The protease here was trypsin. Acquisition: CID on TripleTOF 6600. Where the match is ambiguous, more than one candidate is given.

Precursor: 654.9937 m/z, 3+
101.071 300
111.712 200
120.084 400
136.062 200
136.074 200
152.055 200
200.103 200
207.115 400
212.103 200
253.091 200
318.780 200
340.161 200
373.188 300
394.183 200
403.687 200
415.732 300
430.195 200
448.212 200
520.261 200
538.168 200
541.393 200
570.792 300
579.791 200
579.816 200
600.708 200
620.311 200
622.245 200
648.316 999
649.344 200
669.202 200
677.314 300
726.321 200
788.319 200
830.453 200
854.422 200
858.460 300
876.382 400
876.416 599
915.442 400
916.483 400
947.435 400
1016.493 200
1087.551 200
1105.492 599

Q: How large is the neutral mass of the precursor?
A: 1961.959 Da; that is (m/z − 1.00728) times 3.

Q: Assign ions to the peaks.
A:
101.071	imm. Q
120.084	imm. F
200.103	internal-AQ
207.115	a2
373.188	b6++
394.183	y7-H2O++
430.195	y4-H2O
448.212	y4
520.261	b4
570.792	b11-H2O++
579.791	b11++
648.316	b5
677.314	y6
830.453	a7
858.460	b7
876.416	y8
947.435	y9
1087.551	b10
1105.492	y11

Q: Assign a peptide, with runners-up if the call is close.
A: FSERQPIGTAAQTQDEGK (confident)